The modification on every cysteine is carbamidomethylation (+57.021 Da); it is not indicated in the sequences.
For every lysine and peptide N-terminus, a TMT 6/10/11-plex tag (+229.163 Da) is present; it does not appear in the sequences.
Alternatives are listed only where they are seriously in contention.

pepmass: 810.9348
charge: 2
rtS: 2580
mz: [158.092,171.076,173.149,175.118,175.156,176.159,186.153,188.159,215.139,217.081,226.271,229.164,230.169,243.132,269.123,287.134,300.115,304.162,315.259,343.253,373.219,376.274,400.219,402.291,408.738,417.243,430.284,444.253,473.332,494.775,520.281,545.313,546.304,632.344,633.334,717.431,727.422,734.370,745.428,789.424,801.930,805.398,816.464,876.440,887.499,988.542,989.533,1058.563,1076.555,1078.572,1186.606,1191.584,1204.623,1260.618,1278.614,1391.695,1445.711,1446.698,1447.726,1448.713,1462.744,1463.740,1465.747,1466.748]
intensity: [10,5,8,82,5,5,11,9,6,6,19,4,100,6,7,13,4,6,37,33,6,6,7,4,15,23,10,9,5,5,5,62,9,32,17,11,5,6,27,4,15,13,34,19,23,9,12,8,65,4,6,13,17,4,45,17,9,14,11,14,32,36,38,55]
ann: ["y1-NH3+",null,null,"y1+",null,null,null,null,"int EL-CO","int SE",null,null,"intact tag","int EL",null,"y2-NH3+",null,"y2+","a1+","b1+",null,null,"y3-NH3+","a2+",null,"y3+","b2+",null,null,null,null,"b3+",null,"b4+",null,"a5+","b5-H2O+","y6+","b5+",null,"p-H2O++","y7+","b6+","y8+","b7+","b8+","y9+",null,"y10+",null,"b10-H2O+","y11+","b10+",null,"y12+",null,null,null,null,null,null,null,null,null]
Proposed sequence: LSDSIAATSELER (very high, 99%)
Theoretical neutral mass: 1619.8569 Da; Explained intensity: 66%; Backbone bonds with an ion: 11 of 12; Neutral mass: 1619.855 Da

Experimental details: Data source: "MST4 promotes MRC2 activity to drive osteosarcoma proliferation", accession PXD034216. The analysed material came from Homo sapiens. Conditions of this sample: strain: SaOS-2; material: osteosarcoma cells; tmt mix: MST4 overexpression and empty vector control, three replicates each. Enzymatic digestion was performed using trypsin. Instrument = Orbitrap Fusion; fragmentation = HCD.